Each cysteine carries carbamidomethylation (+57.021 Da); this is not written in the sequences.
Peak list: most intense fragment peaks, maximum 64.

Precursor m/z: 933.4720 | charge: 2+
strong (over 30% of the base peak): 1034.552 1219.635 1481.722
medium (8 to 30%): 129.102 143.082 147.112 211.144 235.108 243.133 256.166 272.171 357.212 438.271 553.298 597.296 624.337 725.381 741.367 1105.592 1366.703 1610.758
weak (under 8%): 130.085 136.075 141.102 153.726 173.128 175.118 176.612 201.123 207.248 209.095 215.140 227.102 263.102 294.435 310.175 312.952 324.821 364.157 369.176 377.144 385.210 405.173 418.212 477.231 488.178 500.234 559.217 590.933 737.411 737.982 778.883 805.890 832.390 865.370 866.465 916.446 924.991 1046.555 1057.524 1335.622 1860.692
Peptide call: AALEN[Deamidated]FNAPAELADKYK (99%)
Mods: deamidation on N5
Calculated monoisotopic mass: 1864.9207 Da
Cleavages seen: 14 of 16
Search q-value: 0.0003
Protein match: Pyruvate:ferredoxin oxidoreductase (nifJ, E6MEU9)
Position in protein: 937-953
Residues whose order the peaks leave open: P9-A10
Fragment annotation: 147.112 [y_1] | 310.175 [y_2] | 438.271 [y_3] | 553.298 [y_4] | 624.337 [y_5] | 737.411 [y_6] | 866.465 [y_7] | 1034.552 [y_9] | 1105.592 [y_10] | 1219.635 [y_11] | 1366.703 [y_12] | 1481.722 [y_13] | 741.367 [y_13²⁺] | 1610.758 [y_14] | 805.890 [y_14²⁺] | 143.082 [b_2] | 256.166 [b_3] | 385.210 [b_4] | 500.234 [b_5] | 832.390 [b_8] | 778.883 [b_15²⁺] | 129.102 [y_1-H2O] | 130.085 [y_1-NH3] | 357.212 [a_4] | 215.140 [int LE-CO] | 235.108 [int N[Deamidated]F-CO] | 243.133 [int LE] | 263.102 [int N[Deamidated]F] | 369.176 [int APAE] | 377.144 [int N[Deamidated]FN] | 136.075 [Imm-Y]

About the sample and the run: Species listed for the study: Anaerostipes caccae and Pseudoramibacter alactolyticus. Experimental condition: material: cells; time: mid-exponential phase. The digesting enzyme was trypsin. Fragmentation: HCD; instrument: Q Exactive.